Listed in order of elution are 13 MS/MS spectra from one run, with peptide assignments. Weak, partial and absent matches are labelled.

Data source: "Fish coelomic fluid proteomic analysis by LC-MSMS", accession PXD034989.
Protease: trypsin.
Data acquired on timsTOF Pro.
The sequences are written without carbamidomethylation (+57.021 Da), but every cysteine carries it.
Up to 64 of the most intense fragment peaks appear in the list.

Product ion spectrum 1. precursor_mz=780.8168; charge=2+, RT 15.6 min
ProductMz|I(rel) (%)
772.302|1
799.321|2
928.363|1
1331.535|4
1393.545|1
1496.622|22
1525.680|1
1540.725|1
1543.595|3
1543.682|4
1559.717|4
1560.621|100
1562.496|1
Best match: RTYM(+15.99)CAEYCYK
Confidence in the match: 0.60
Precursor neutral mass: 1559.619 Da
Ion assignments: 799.321 is b6; 928.363 is b7; 772.302 is prec-NH3++; 1560.621 is prec

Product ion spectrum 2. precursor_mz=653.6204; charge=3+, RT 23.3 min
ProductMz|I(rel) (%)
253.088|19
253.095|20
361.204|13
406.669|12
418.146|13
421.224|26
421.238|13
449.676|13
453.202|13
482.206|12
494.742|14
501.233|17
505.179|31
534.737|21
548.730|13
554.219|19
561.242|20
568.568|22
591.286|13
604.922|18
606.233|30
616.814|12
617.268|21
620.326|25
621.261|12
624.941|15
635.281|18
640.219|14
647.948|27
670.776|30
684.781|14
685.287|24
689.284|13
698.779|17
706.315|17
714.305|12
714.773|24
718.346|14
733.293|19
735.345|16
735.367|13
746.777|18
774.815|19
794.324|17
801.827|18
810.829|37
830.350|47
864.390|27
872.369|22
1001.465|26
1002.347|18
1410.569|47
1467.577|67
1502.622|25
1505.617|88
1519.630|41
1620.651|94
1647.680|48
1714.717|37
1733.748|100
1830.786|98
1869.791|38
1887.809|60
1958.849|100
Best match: AGPLDHDHDHEDQAHHK
Confidence in the match: 0.99
Elemental formula: C81H115N29O29
Intensity explained: 51%
Precursor neutral mass: 1957.839 Da
Ion assignments: 421.224 is y3; 620.326 is y5; 735.345 is y6; 864.390 is y7; 1001.465 is y8; 501.233 is y8++; 684.781 is y11++; 1505.617 is y12; 1620.651 is y13; 810.829 is y13++; 1733.748 is y14; 1830.786 is y15; 1887.809 is y16; 591.286 is b6; 706.315 is b7; 1467.577 is b13; 801.827 is y13-H2O++; 1869.791 is y16-H2O; 647.948 is prec-NH3+++; 1958.849 is prec; 505.179 is internal-DHDH

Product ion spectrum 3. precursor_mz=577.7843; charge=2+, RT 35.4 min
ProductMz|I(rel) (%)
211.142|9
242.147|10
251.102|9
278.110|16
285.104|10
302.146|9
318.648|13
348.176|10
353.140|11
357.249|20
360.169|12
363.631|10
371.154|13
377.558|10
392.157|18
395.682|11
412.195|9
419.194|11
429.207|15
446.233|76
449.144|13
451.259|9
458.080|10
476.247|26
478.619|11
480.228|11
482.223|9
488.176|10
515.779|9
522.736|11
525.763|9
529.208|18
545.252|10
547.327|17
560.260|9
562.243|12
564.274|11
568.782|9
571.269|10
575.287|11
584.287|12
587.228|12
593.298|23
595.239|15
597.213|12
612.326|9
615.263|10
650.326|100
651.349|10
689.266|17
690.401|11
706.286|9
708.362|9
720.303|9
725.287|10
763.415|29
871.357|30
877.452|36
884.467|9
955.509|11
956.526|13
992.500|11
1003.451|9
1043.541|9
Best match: YNNLGFPSSR
Confidence in the match: 0.99
Elemental formula: C51H75N15O16
Intensity explained: 36%
Precursor neutral mass: 1153.554 Da
Ion assignments: 446.233 is y4; 593.298 is y5; 650.326 is y6; 763.415 is y7; 877.452 is y8; 278.110 is b2; 392.157 is b3; 429.207 is y4-NH3; 575.287 is y5-H2O; 568.782 is prec-H2O++; 419.194 is internal-FPSS

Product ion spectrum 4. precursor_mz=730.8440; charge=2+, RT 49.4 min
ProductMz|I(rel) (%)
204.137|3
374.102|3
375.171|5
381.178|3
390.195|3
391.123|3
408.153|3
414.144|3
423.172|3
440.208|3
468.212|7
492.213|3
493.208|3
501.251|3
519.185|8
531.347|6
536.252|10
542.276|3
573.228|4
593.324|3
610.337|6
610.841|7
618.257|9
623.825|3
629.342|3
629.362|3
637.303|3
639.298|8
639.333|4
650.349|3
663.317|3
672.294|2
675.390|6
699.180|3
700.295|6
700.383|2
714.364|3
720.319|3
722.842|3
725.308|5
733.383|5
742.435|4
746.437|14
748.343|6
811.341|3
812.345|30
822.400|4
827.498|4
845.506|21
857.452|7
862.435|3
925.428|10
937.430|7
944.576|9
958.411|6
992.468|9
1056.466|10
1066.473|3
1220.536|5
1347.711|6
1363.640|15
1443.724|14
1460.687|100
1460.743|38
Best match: GALYMISDAASSM(+15.99)K
Confidence in the match: 0.90
Elemental formula: C61H101N15O22S2
Intensity explained: 18%
Precursor neutral mass: 1459.673 Da
Ion assignments: 381.178 is y3; 468.212 is y4; 725.308 is y7; 812.345 is y8; 925.428 is y9; 1056.466 is y10; 536.252 is b5; 748.343 is y8-CH4SO; 992.468 is y10-CH4SO

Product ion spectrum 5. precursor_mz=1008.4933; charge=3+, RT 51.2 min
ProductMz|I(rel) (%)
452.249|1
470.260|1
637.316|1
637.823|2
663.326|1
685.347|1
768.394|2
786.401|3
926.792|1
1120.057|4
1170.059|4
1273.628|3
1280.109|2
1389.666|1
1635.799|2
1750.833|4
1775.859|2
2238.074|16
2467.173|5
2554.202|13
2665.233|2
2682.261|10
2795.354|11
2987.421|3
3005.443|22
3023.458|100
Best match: EVLQSQTPTTYHHLDPNTGQLLTCNR
Confidence in the match: 0.90
Elemental formula: C128H203N39O44S
Intensity explained: 85%
Precursor neutral mass: 3022.458 Da
Ion assignments: 663.326 is y5; 1273.628 is y11; 637.316 is y11++; 1775.859 is y15; 2238.074 is y19; 1170.059 is y20++; 2467.173 is y21; 2554.202 is y22; 2682.261 is y23; 2795.354 is y24; 470.260 is b4; 685.347 is b6; 786.401 is b7; 1635.799 is b14; 1750.833 is b15; 2665.233 is y23-NH3; 1389.666 is y24-NH3++; 452.249 is b4-H2O; 768.394 is b7-H2O; 3023.458 is prec; 637.823 is y11++ iso1

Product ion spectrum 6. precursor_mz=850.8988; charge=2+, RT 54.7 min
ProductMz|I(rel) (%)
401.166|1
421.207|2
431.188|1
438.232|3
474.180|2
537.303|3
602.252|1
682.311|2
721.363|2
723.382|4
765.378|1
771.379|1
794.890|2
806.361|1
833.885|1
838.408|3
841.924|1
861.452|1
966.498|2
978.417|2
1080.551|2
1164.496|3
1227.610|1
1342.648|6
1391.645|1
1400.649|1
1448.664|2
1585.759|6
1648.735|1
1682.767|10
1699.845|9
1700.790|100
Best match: DGSVDFNKDWVQYK
Confidence in the match: 0.99
Elemental formula: C77H109N19O25
Intensity explained: 80%
Precursor neutral mass: 1699.783 Da
Ion assignments: 438.232 is y3; 537.303 is y4; 723.382 is y5; 838.408 is y6; 966.498 is y7; 1080.551 is y8; 1227.610 is y9; 1342.648 is y10; 721.363 is y11++; 1585.759 is y13; 474.180 is b5; 978.417 is b9; 1164.496 is b10; 1391.645 is b12; 421.207 is y3-NH3; 1700.790 is prec

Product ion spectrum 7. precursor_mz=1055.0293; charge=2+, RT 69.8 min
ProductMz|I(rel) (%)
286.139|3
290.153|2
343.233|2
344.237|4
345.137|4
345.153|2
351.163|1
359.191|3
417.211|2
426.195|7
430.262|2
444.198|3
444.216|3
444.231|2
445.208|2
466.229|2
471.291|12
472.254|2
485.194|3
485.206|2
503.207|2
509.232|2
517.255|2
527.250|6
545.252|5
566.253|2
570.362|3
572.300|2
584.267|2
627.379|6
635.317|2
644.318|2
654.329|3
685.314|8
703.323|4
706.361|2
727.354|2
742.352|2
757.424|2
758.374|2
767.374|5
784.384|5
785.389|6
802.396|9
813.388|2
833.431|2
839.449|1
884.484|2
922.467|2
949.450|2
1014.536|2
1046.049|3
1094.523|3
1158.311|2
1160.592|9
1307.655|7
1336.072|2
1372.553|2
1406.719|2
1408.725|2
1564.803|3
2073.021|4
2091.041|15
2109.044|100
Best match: GTGEVTGTVFFEQEGVGAPVK
Confidence in the match: 0.99
Elemental formula: C94H145N23O32
Intensity explained: 67%
Precursor neutral mass: 2108.044 Da
Ion assignments: 343.233 is y3; 471.291 is y5; 570.362 is y6; 627.379 is y7; 884.484 is y9; 1160.592 is y11; 1307.655 is y12; 654.329 is y12++; 1406.719 is y13; 1564.803 is y15; 833.431 is y16++; 345.137 is b4; 444.216 is b5; 545.252 is b6; 703.323 is b8; 802.396 is b9; 949.450 is b10; 426.195 is b5-H2O; 527.250 is b6-H2O; 584.267 is b7-H2O; 685.314 is b8-H2O; 784.384 is b9-H2O; 2109.044 is prec; 286.139 is internal-GEV; 359.191 is internal-VTGT

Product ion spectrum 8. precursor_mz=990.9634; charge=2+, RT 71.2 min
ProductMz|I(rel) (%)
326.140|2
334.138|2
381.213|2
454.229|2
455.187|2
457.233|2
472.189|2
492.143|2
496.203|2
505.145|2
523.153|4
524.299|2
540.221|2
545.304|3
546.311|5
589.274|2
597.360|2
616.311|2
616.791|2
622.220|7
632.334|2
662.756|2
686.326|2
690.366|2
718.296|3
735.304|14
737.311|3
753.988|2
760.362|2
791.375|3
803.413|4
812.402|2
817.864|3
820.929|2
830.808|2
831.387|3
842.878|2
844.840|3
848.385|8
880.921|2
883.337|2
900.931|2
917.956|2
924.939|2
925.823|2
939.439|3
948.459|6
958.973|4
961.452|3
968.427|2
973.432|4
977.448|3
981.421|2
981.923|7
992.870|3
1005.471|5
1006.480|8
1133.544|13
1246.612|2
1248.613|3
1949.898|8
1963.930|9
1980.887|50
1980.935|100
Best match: EMDM(+15.99)VLLQGVCGSAIADR
Confidence in the match: 0.90
Other candidates: EM(+15.99)DMVLLQGVCGSAIADR 0.10
Localization is not certain.
Elemental formula: C80H137N23O29S3
Intensity explained: 21%
Precursor neutral mass: 1979.912 Da
Ion assignments (top candidate): 545.304 is y5; 632.334 is y6; 948.459 is y9; 1005.471 is y10; 1133.544 is y11; 1246.612 is y12; 803.413 is y15++; 523.153 is b4; 622.220 is b5; 735.304 is b6; 848.385 is b7; 457.233 is y4-NH3; 831.387 is y8-H2O; 505.145 is b4-H2O

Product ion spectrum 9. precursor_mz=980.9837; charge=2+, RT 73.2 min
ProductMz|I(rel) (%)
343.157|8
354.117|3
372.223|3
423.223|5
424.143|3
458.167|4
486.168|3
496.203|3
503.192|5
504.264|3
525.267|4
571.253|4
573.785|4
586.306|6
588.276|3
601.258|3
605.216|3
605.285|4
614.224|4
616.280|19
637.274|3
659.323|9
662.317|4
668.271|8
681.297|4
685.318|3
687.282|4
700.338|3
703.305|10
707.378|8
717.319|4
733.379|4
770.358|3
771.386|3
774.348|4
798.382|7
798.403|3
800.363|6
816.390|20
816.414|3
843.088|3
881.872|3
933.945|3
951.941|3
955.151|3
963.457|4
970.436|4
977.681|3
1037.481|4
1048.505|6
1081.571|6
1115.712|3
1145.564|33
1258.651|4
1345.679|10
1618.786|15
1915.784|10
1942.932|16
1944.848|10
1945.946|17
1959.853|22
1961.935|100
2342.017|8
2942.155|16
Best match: QVDCLSLPPAM(+15.99)FVDPQK
Confidence in the match: 0.98
Elemental formula: C86H137N21O27S2
Intensity explained: 32%
Precursor neutral mass: 1959.953 Da
Ion assignments: 372.223 is y3; 733.379 is y6; 1048.505 is y9; 1145.564 is y10; 1258.651 is y11; 1345.679 is y12; 1618.786 is y14; 343.157 is b3; 503.192 is b4; 616.280 is b5; 703.305 is b6; 816.390 is b7; 1081.571 is y10-CH4SO; 486.168 is b4-NH3; 798.382 is b7-H2O; 588.276 is a5; 659.323 is internal-PPAM(+15.99)FV

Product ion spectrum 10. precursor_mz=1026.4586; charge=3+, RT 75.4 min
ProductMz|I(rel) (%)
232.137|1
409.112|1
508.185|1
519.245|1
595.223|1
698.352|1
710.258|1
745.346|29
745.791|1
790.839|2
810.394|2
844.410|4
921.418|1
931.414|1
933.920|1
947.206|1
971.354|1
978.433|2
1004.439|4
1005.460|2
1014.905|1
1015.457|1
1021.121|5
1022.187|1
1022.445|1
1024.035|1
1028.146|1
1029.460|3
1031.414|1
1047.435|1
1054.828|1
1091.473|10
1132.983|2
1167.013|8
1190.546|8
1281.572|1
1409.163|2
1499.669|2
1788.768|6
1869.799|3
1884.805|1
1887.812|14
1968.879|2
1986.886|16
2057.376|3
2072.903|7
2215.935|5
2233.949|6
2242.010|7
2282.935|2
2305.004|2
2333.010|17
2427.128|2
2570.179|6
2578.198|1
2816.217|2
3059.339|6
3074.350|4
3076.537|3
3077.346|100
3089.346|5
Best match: TCM(+15.99)VSGWSNHLPICEVVSCVPEATDGR
Confidence in the match: 0.90
Elemental formula: C127H201N37O44S4
Intensity explained: 74%
Precursor neutral mass: 3076.354 Da
Ion assignments: 232.137 is y2; 519.245 is y5; 745.346 is y7; 844.410 is y8; 1004.439 is y9; 1091.473 is y10; 1190.546 is y11; 2570.179 is y23; 508.185 is b4; 595.223 is b5; 1499.669 is b13; 1788.768 is b15; 1887.812 is b16; 1986.886 is b17; 2233.949 is b19; 2333.010 is b20; 1167.013 is b20++; 1869.799 is b16-H2O; 1968.879 is b17-H2O; 2215.935 is b19-H2O; 2305.004 is a20; 3077.346 is prec; 698.352 is internal-PICEVV

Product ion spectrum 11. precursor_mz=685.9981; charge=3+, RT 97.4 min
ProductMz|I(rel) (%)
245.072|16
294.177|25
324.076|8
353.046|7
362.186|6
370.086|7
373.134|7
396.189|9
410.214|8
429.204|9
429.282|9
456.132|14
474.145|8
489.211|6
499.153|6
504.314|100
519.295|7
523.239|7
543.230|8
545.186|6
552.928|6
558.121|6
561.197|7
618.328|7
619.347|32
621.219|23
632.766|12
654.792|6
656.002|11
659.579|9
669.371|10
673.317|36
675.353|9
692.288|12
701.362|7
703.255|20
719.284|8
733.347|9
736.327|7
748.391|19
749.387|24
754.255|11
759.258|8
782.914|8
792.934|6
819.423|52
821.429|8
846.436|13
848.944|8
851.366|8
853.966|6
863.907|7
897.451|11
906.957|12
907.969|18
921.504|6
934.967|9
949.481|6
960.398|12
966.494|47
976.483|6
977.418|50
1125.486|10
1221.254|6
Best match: DEDNFVKELFAEDPLFK
Confidence in the match: 0.99
Elemental formula: C95H138N20O31
Intensity explained: 51%
Precursor neutral mass: 2054.972 Da
Ion assignments: 294.177 is y2; 504.314 is y4; 619.347 is y5; 748.391 is y6; 819.423 is y7; 410.214 is y7++; 966.494 is y8; 848.944 is y14++; 474.145 is b4; 621.219 is b5; 977.418 is b8; 489.211 is b8++; 949.481 is y8-NH3; 782.914 is y13-H2O++; 897.451 is y15-H2O++; 456.132 is b4-H2O; 703.255 is b6-NH3; 960.398 is b8-NH3

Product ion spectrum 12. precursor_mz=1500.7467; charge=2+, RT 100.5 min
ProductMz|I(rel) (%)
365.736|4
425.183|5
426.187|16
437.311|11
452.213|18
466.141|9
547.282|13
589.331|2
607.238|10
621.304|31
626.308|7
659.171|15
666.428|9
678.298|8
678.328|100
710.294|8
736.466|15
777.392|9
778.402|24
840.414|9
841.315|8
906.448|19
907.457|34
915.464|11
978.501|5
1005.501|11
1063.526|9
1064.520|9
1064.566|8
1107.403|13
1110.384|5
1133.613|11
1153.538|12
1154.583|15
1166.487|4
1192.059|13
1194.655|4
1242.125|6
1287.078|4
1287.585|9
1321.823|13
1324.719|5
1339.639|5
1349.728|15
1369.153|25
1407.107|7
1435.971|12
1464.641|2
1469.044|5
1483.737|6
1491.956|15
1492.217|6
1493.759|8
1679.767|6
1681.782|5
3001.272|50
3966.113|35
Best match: LPIIDIAPM(+15.99)DVGAPDQEFGVEVGPVCFV
Confidence in the match: 0.90
Elemental formula: C136H210N30O42S2
Intensity explained: 28%
Precursor neutral mass: 2999.479 Da
Ion assignments: 425.183 is y3; 621.304 is y5; 678.328 is y6; 777.392 is y7; 906.448 is y8; 1005.501 is y9; 437.311 is b4; 736.466 is b7; 1194.655 is b11; 1492.217 is prec-NH3++

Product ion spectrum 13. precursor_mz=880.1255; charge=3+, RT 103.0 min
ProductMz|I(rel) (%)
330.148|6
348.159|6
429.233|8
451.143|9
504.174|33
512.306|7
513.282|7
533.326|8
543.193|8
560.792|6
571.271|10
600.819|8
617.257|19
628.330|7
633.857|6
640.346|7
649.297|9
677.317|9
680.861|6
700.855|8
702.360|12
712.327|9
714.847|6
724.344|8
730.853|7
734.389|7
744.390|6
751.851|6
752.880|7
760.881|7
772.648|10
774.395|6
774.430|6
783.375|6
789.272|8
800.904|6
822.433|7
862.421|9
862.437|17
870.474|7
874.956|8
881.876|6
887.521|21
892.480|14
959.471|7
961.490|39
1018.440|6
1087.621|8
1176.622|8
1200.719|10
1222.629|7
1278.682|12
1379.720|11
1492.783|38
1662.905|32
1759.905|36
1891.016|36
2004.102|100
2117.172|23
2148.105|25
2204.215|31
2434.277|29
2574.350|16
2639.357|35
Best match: DATM(+15.99)SILDIGLLTGFIVDTDDLKR
Confidence in the match: 0.90
Elemental formula: C115H192N28O40S
Intensity explained: 50%
Precursor neutral mass: 2637.355 Da
Ion assignments: 862.421 is y7; 961.490 is y8; 1278.682 is y11; 1379.720 is y12; 1492.783 is y13; 1662.905 is y15; 1891.016 is y17; 2004.102 is y18; 2117.172 is y19; 2204.215 is y20; 628.330 is y5-H2O; 2434.277 is y22-H2O; 504.174 is b5-H2O; 571.271 is b6-CH4SO; 617.257 is b6-H2O; 330.148 is internal-M(+15.99)SI-H2O; 348.159 is internal-M(+15.99)SI; 429.233 is internal-SILD